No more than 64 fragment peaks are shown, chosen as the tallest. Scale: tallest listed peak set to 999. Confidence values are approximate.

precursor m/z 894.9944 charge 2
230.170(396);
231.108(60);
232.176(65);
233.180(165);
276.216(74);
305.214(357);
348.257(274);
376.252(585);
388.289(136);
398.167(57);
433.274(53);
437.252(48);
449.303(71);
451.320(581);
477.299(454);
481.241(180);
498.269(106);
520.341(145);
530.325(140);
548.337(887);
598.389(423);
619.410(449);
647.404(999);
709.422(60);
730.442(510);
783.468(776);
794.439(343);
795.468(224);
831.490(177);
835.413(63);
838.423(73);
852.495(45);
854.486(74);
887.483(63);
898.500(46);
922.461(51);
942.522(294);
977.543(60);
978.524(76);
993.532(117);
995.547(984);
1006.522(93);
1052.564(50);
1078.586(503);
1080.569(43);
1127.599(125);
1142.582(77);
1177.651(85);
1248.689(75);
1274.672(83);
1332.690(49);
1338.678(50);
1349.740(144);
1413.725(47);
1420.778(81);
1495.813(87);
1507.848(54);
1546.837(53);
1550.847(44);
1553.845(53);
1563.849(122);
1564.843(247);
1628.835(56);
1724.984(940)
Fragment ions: 451.320 y(1); 598.389 y(2); 783.468 y(4); 898.500 y(5); 995.547 y(6); 1142.582 y(7); 1413.725 y(10); 376.252 b(1); 477.299 b(2); 548.337 b(3); 647.404 b(4); 794.439 b(5); 1006.522 b(7); 1338.678 b(10); 709.422 y(3)-NH3; 977.543 y(6)-H2O; 978.524 y(6)-NH3; 1078.586 y(7)-CH4SO; 1177.651 y(8)-CH4SO; 1248.689 y(9)-CH4SO; 1349.740 y(10)-CH4SO; 530.325 b(3)-H2O; 730.442 b(5)-CH4SO; 942.522 b(7)-CH4SO; 1127.599 b(9)-CH4SO; 1274.672 b(10)-CH4SO; 348.257 a(1); 449.303 a(2); 520.341 a(3); 619.410 a(4); 398.167 int PDGQ; 305.214 cleaved tag
Ranking:
- [TMTpro]-ATAVM[Oxidation]PDGQFK[TMTpro] [confident, 99%]
Elemental formula: C67[13C]14H131N15[15N]4O23S; Monoisotopic mass: 1787.9737 Da; Explained intensity: 71%; Bond coverage: 9 of 10; Protein match: Peroxiredoxin-1 (Prdx1, P35700); Taxon: Mus musculus; Residues the ladder does not order: G8-Q9

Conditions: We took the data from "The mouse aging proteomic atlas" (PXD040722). Sample organism: Mus musculus. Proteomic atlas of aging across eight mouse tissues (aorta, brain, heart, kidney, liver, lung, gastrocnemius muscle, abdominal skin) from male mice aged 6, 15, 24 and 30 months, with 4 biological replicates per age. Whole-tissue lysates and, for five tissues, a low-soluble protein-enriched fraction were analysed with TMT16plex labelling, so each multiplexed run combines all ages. Conditions of this sample: strain: C57BL/6J; genotype: wild type; mixed in run: ages 6, 15, 24 and 30 months. Digested with trypsin. Source instrument: Orbitrap Fusion Lumos.